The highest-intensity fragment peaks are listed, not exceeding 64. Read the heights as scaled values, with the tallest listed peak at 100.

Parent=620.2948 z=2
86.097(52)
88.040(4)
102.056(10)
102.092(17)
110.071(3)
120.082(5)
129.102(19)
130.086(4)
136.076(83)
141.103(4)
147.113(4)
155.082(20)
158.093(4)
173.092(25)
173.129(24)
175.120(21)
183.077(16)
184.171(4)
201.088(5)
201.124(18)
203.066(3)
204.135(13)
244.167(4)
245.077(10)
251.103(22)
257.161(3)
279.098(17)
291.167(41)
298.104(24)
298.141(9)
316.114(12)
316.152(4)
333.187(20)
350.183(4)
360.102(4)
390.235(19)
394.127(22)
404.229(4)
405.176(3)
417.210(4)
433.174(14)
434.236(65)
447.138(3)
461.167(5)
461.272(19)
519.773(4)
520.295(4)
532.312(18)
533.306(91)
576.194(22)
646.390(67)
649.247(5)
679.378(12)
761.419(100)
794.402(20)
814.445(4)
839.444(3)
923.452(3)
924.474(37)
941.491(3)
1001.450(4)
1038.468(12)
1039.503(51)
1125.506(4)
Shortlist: {"EADYDIVTGTR": "near certain, 99%"}
Precursor mass error: -2.3 ppm
Intensity explained: 71%
Backbone bonds with an ion: 8 of 10
From protein: Dolichol-phosphate mannosyltransferase subunit 1 (BJF96_g7602, A0A2J8BW98)
Taxon: Verticillium dahliae
Measured neutral mass: 1238.575 Da
Explained peaks:
| m/z | ion |
|---|---|
| 175.120 | y(1) |
| 333.187 | y(3) |
| 434.236 | y(4) |
| 533.306 | y(5) |
| 646.390 | y(6) |
| 761.419 | y(7) |
| 924.474 | y(8) |
| 1039.503 | y(9) |
| 201.088 | b(2) |
| 316.114 | b(3) |
| 158.093 | y(1)-NH3 |
| 417.210 | y(4)-NH3 |
| 183.077 | b(2)-H2O |
| 298.104 | b(3)-H2O |
| 461.167 | b(4)-H2O |
| 576.194 | b(5)-H2O |
| 102.056 | a(1) |
| 173.092 | a(2) |
| 173.129 | internal VT-CO |
| 201.124 | internal VT |
| 251.103 | internal DY-CO |
| 279.098 | internal DY |
| 394.127 | internal DYD |
| 86.097 | imm. L/I |
| 88.040 | imm. D |
| 136.076 | imm. Y |

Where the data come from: Biological source: Verticillium dahliae JR2. Sample conditions: strain: JR2; material: mycelium; medium: potato dextrose medium; time: 72 h growth; extract: GFP-Trap affinity pull-down. enzyme=trypsin. Acquisition instrument: Q Exactive HF. The peak lists were processed by MaxQuant, which moves fragments of known charge to their 1+ m/z.